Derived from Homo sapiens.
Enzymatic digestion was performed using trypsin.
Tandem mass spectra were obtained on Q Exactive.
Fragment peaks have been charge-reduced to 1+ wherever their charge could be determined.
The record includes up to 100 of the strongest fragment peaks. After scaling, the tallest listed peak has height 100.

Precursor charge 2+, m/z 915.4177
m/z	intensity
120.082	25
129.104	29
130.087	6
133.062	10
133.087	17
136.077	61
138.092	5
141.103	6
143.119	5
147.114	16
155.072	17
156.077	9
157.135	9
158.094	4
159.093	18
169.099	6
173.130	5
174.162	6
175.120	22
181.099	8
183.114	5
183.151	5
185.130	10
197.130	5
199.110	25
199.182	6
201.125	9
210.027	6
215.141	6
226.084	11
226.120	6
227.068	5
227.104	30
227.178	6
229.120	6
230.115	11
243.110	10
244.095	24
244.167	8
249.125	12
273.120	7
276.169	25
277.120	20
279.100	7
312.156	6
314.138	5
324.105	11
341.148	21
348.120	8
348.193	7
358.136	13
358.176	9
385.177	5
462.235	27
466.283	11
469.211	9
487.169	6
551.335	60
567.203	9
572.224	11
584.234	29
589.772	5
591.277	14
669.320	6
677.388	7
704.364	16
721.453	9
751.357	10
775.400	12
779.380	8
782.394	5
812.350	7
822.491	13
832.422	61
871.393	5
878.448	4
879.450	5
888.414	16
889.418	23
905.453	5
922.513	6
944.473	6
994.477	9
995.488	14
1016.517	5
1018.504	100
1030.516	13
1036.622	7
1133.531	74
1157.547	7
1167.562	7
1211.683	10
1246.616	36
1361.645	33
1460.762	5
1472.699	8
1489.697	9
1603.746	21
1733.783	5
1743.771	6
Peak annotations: 175.120 -> y1, 276.169 -> y2, 462.235 -> y4, 591.277 -> y5, 704.364 -> y6, 775.400 -> y7, 832.422 -> y8, 1018.504 -> y9, 1133.531 -> y10, 1246.616 -> y11, 1361.645 -> y12, 1489.697 -> y13, 1603.746 -> y14, 227.104 -> b2, 341.148 -> b3, 469.211 -> b4, 584.234 -> b5, 812.350 -> b7, 158.094 -> y1-17, 199.110 -> a2, 157.135 -> internal-AL-28, 185.130 -> internal-AL, 201.125 -> internal-DI-28, 226.084 -> internal-EN-18, 229.120 -> internal-DI, 243.110 -> internal-NQ, 244.095 -> internal-EN, 358.136 -> internal-NQD, 159.093 -> imm W
Possible sequences:
#1 PENQDIDWGALEGETR 0.99
Molecular formula: C77H116N22O30 | Precursor mass error: -1.1 ppm | Intensity explained: 49% | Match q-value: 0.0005 | Protein match: Plastin-2 (LCP1, P13796) | Location: 380-395